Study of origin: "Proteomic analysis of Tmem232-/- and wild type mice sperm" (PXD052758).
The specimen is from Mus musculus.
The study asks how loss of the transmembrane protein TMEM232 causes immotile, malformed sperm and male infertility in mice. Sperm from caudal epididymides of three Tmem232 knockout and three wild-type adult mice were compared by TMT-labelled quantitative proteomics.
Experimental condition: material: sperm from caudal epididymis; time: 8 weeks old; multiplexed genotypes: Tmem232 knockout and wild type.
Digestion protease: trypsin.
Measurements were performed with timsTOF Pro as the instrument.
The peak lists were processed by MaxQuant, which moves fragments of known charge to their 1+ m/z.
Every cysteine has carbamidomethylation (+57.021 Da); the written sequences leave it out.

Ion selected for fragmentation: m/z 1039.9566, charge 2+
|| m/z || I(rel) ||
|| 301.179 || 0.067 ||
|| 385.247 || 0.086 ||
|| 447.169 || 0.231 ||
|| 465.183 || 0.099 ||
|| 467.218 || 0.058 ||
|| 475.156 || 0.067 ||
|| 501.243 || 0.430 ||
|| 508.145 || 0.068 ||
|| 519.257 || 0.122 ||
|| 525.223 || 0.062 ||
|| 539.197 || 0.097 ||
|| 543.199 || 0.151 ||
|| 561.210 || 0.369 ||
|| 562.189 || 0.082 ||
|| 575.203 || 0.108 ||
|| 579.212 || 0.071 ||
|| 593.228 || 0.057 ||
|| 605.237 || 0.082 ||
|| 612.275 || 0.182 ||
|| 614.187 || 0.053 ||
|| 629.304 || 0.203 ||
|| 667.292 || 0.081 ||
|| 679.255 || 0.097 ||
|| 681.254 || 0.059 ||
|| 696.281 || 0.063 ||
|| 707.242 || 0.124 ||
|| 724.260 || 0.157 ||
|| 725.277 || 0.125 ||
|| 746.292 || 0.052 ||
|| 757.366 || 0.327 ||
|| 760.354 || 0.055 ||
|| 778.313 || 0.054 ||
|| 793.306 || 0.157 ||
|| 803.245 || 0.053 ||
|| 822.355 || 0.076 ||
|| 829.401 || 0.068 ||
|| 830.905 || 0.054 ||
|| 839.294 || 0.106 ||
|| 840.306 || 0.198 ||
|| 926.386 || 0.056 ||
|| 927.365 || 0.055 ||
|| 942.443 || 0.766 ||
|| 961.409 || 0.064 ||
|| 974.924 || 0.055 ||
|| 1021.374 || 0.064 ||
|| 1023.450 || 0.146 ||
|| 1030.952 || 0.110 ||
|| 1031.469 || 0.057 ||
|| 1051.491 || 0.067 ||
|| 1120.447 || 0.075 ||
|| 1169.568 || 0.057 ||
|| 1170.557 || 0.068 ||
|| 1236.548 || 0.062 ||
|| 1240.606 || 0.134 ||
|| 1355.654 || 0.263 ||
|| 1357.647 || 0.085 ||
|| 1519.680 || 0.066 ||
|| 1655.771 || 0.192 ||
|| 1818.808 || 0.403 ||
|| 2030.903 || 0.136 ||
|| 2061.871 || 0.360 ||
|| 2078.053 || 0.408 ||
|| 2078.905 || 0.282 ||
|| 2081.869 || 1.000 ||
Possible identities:
1. MEWNYDAQVNAQQWAD[Dehydrated]K [85%]
Chemical formula: C92H127N25O29S; Calculated mass: 2077.8952 Da; Error: +1.6 ppm; Explained intensity: 44%; Backbone bonds with an ion: 10 of 16; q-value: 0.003; Source protein: Cysteine-rich secretory protein 1 (Crisp1, Q03401); Protein positions: 63-79
Marked peaks: 942.44 = y8 | 501.24 = y4 | 1818.81 = y15 | 561.21 = b4 | 757.37 = y6 | 2078.91 = p | 1355.65 = y12 | 447.17 = b3 | 629.30 = y5 | 612.28 = y5-17 | 543.20 = b4-18 | 1240.61 = y11 | 707.24 = b5-17 | 1030.95 = p-18(2+) | 839.29 = b6 | 1120.45 = b9-17 | 1021.37 = b8-17 | 1169.57 = y10